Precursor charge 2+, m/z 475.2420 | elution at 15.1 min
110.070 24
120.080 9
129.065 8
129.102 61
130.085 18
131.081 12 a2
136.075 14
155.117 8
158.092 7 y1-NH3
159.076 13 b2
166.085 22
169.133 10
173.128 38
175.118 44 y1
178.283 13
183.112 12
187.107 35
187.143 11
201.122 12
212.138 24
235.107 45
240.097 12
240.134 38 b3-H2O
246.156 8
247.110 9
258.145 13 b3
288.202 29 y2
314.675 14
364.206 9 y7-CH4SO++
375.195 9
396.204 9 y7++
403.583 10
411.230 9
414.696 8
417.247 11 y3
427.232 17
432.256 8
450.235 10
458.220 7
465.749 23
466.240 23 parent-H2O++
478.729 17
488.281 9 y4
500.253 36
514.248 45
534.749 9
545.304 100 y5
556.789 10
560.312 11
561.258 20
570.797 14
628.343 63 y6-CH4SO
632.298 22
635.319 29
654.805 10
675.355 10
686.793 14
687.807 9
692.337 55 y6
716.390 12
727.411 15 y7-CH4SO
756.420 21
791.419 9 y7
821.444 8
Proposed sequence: GTVM[+15.9949]GAEIR, 99%
Share of listed intensity explained: 36%; Order not shown by the fragments: G1-T2

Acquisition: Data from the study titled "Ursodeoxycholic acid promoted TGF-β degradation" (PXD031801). The sample originates from Mus musculus. Protein cleavage by trypsin. Instrument: Orbitrap Fusion Lumos, HCD.